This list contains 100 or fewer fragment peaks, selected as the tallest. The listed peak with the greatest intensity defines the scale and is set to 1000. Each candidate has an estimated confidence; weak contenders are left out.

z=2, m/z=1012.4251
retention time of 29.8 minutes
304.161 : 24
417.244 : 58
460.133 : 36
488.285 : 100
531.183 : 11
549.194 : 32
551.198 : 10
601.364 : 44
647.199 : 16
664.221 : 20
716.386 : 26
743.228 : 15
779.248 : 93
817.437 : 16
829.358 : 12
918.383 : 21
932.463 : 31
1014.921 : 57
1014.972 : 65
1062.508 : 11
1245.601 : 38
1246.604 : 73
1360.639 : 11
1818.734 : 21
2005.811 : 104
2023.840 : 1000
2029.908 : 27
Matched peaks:
304.161,y(2)
417.244,y(3)
488.285,y(4)
601.364,y(5)
716.386,y(6)
817.437,y(7)
932.463,y(8)
1245.601,y(11)
918.383,y(16)++
549.194,b(5)
664.221,b(6)
779.248,b(7)
1818.734,y(16)-NH3
531.183,b(5)-H2O
647.199,b(6)-NH3
2023.840,precursor
Peptide: TSMNDDDPSEDTDIAIER
Estimated probability: 99%
Mods: none | Calculated monoisotopic mass: 2022.8324 Da | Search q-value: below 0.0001 | Organism: Caulobacter vibrioides | Stretches of unproven order: T1-S2, M3-D5, P8-E10, E17-R18

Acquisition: The sample material stems from Caulobacter vibrioides NA1000. Sample conditions: strain: NA1000; material: whole cells. Digested with trypsin. Spectra were acquired on timsTOF Pro.